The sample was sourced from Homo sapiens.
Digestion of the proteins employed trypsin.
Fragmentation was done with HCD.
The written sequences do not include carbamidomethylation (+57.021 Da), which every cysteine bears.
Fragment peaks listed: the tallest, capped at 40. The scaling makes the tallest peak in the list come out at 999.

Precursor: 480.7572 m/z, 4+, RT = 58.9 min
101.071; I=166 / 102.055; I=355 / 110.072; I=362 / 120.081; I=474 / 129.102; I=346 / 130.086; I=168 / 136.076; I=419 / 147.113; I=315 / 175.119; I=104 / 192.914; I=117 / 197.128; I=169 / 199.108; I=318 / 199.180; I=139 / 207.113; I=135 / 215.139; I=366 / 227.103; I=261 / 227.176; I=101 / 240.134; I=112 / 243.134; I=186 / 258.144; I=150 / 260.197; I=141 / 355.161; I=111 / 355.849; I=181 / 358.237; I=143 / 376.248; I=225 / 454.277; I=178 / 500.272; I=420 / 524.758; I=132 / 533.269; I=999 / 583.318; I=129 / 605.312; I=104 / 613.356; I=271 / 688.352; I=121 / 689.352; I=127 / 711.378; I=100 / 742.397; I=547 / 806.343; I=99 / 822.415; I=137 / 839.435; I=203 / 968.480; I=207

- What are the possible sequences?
  KEQ(+0.98)LLELPEQQEGHLK
Est. probability: 0.99
Runners-up: -

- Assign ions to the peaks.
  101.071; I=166 immonium Q / 102.055; I=355 immonium E / 110.072; I=362 immonium H / 120.081; I=474 unassigned / 129.102; I=346 y1-H2O / 130.086; I=168 y1-NH3 / 136.076; I=419 unassigned / 147.113; I=315 y1 / 175.119; I=104 unassigned / 192.914; I=117 unassigned / 197.128; I=169 unassigned / 199.108; I=318 internal-PE-CO / 199.180; I=139 internal-LL-CO / 207.113; I=135 unassigned / 215.139; I=366 internal-Q(+0.98)L-CO / 227.103; I=261 internal-PE / 227.176; I=101 internal-LL / 240.134; I=112 b2-H2O / 243.134; I=186 internal-Q(+0.98)L / 258.144; I=150 b2 / 260.197; I=141 y2 / 355.161; I=111 internal-PEQ / 355.849; I=181 y9 3+ / 358.237; I=143 unassigned / 376.248; I=225 unassigned / 454.277; I=178 y4 / 500.272; I=420 b4 / 524.758; I=132 y9-NH3 2+ / 533.269; I=999 y9 2+ / 583.318; I=129 y5 / 605.312; I=104 unassigned / 613.356; I=271 b5 / 688.352; I=121 unassigned / 689.352; I=127 unassigned / 711.378; I=100 y6 / 742.397; I=547 b6 / 806.343; I=99 unassigned / 822.415; I=137 y7-NH3 / 839.435; I=203 y7 / 968.480; I=207 y8

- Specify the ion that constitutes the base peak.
  m/z 533.269 is identified as y9 2+, representing the last 9 residues (PEQQEGHLK), charge 2+.

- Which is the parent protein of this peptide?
  Involucrin (IVL, P07476), residues 149 to 164.

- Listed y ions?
  y1, y2, y4, y5, y6, y7, y8 and y9.

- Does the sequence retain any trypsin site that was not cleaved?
  The enzyme failed to cut after K1, giving a count of 1.